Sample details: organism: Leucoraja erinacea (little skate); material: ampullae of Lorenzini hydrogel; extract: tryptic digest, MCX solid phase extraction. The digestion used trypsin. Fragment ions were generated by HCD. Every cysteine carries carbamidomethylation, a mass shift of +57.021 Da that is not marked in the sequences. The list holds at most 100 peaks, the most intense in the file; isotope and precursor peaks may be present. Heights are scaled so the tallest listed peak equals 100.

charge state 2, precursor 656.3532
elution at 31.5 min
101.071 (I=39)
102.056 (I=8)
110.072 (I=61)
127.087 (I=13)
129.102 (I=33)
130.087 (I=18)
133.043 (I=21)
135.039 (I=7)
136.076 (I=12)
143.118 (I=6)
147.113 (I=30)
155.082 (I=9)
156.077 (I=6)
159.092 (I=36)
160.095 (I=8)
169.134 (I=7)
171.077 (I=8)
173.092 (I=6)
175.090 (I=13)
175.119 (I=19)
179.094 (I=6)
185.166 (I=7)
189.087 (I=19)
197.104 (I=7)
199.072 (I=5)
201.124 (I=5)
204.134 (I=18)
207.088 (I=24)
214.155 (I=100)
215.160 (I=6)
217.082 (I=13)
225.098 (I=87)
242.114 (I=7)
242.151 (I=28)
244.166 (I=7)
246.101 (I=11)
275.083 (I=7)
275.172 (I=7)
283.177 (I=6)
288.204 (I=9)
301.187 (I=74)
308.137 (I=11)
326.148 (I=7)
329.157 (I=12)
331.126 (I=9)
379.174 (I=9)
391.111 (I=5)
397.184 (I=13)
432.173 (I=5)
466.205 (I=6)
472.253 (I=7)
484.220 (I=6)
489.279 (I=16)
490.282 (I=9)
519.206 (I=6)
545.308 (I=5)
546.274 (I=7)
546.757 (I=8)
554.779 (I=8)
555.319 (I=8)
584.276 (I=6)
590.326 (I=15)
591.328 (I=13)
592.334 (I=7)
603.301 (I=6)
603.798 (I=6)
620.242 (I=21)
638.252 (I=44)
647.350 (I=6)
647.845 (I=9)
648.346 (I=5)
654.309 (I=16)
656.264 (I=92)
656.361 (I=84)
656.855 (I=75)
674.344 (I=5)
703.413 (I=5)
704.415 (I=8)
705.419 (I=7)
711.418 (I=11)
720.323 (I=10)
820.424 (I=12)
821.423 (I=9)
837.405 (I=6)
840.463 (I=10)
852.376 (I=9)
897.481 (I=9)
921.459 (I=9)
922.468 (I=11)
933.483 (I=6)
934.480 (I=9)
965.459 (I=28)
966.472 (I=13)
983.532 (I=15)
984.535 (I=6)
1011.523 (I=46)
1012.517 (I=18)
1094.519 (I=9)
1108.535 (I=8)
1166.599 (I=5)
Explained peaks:
m/z 147.113: y(1)
m/z 204.134: y(2)
m/z 301.187: y(3)
m/z 472.253: y(5)
m/z 329.157: b(3)
m/z 555.319: b(5)
m/z 711.418: b(7)
m/z 840.463: b(8)
m/z 897.481: b(9)
m/z 1011.523: b(10)
m/z 129.102: y(1)-H2O
m/z 130.087: y(1)-NH3
m/z 283.177: y(3)-H2O
m/z 197.104: b(2)-NH3
m/z 546.274: b(11)-NH3++
m/z 983.532: a(10)
m/z 647.350: parent-H2O++
m/z 647.845: parent-NH3++
m/z 326.148: int. GNPG
m/z 648.346: parent-NH3++ M+1
m/z 984.535: a(10) M+1
Interpretation: RGDIIGVQ[Deamidated]GNPGK (confident, 99%)
Mods: deamidation on Q8 | Chemical formula: C55H94N18O19 | Theoretical neutral mass: 1310.6943 Da | Precursor mass error: -1.8 ppm | Share of listed intensity explained: 21%